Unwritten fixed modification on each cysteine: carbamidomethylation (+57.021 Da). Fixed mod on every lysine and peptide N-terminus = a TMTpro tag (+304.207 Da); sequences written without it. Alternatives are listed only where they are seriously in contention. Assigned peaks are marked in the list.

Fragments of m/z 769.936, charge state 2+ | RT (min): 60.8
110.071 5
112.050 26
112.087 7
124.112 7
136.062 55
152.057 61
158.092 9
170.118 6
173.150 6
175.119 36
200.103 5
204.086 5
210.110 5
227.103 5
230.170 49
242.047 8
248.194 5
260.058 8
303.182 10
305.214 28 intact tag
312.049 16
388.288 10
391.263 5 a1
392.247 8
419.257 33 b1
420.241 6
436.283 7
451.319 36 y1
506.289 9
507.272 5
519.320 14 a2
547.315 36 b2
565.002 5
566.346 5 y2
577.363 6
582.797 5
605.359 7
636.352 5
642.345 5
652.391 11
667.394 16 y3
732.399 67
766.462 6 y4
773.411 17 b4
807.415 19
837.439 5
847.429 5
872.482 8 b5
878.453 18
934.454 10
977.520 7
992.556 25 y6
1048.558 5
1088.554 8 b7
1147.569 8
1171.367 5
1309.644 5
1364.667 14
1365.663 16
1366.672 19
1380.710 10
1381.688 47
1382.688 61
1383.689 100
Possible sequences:
- NQPEVTDK (confidence 99%)
Modified residues: only the fixed ones
Theoretical neutral mass: 1537.8597 Da
Share of listed intensity explained: 22%
Backbone bonds with an ion: 6 of 7
Protein match: Extracellular matrix organizing protein FRAS1 (FRAS1, Q86XX4)
Protein positions: 3765-3772
Measured neutral mass: 1537.857 Da
Order taken from the database: P3-E4

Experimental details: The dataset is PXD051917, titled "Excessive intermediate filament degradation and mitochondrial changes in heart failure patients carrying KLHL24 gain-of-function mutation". The sample was taken from Homo sapiens. Proteins were cut into peptides with trypsin. Which instrument and fragmentation? Orbitrap Exploris 480 and HCD.